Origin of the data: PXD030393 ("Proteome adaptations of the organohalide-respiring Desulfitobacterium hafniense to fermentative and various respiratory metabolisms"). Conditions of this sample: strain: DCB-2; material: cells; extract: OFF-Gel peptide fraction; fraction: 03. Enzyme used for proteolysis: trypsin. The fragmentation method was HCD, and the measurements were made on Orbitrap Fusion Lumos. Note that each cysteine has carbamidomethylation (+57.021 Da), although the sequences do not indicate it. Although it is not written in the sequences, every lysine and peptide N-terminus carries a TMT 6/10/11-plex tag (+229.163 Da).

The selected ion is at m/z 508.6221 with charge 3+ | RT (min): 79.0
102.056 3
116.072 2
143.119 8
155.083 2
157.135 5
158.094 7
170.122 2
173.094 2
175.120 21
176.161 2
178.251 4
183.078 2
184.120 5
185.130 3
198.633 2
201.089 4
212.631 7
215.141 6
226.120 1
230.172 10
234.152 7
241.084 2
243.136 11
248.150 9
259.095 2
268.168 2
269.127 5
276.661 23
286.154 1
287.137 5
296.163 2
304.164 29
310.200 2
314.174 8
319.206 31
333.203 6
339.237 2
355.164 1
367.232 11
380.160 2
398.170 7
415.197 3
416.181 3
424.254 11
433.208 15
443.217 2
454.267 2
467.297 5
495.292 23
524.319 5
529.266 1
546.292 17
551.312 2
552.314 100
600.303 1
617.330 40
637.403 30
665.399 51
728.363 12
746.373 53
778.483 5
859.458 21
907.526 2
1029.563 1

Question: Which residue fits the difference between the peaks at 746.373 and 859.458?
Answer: The interval measures 113.085 and matches leucine or isoleucine (L/I), residue mass 113.084.

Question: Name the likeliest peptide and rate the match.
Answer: HGAGIIEAIEER [near certain]

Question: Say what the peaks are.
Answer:
imm. E: 102.056
internal AI-CO: 157.135
y1-NH3: 158.094
internal EA-CO: 173.094
y1: 175.120
internal EA-H2O: 183.078
b1(2+): 184.120
internal AI: 185.130
internal EA: 201.089
b2(2+): 212.631
internal IE-CO: 215.141
tag ion: 230.172
internal EE-H2O: 241.084
internal IE: 243.136
b3(2+): 248.150
internal EE: 259.095
b4(2+): 276.661
y2-H2O: 286.154
y2-NH3: 287.137
internal IEA-H2O: 296.163
y2: 304.164
internal IEA: 314.174
b5(2+): 333.203
a1: 339.237
b1: 367.232
y3-H2O: 415.197
y3-NH3: 416.181
b2: 424.254
y3: 433.208
internal EAIE: 443.217
b7(2+): 454.267
a3: 467.297
b3: 495.292
a4: 524.319
y4-NH3: 529.266
y4: 546.292
b4: 552.314
y5-NH3: 600.303
y5: 617.330
a5: 637.403
b5: 665.399
y6-H2O: 728.363
y6: 746.373
b6: 778.483
y7: 859.458
b7: 907.526
y9: 1029.563

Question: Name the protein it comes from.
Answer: Transcriptional regulator, CarD family (Dhaf_0392, B8G1T6), residues 13 to 24.